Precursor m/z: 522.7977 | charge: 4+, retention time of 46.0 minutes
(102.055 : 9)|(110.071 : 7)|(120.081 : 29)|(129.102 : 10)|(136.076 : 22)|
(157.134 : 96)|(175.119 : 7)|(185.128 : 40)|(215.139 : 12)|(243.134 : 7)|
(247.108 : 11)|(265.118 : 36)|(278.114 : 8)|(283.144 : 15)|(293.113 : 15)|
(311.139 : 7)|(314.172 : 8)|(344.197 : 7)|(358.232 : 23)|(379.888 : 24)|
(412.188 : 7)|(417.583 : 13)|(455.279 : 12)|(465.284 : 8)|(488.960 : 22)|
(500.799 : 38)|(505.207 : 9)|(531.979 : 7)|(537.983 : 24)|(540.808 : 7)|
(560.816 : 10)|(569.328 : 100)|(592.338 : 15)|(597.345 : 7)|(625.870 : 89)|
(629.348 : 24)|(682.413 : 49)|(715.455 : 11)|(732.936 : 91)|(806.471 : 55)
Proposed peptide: ALEYFTLIHAVDSLRLAR
Chance of being right: 0.99
Other candidates: n/a
Modified residues: none
Monoisotopic mass: 2087.1528 Da
Intensity explained: 91%
Order not fixed by the main ion series: A1-L2, V11-D12, S13-A17
Matched peaks:
| m/z | ion |
|---|---|
| 102.055 | imm. E |
| 110.071 | imm. H |
| 120.081 | imm. F |
| 136.076 | imm. Y |
| 157.134 | a(2) |
| 175.119 | y(1) |
| 185.128 | b(2) |
| 215.139 | int TL |
| 243.134 | int LE |
| 265.118 | int EY-CO |
| 283.144 | int YF-CO |
| 293.113 | int EY |
| 311.139 | int YF |
| 314.172 | b(3) |
| 358.232 | y(6)++ |
| 379.888 | y(10)+++ |
| 412.188 | int YFT |
| 417.583 | y(11)+++ |
| 455.279 | y(12)+++ |
| 465.284 | y(8)++ |
| 488.960 | y(13)+++ |
| 500.799 | y(9)++ |
| 537.983 | y(14)+++ |
| 560.816 | y(10)-NH3++ |
| 569.328 | y(10)++ |
| 592.338 | y(15)+++ |
| 625.870 | y(11)++ |
| 682.413 | y(12)++ |
| 715.455 | y(6) |
| 732.936 | y(13)++ |
| 806.471 | y(14)++ |

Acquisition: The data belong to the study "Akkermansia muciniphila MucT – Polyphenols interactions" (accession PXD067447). Sampled organism(s): Akkermansia muciniphila ATCC BAA-835. Recorded for this sample: strain: MucT (ATCC BAA-835); material: cells; medium: basal medium; treatment: vehicle control; time: 12 h. Proteins were digested with trypsin. The mass spectrometer used was Orbitrap Exploris 480, with HCD as the fragmentation method.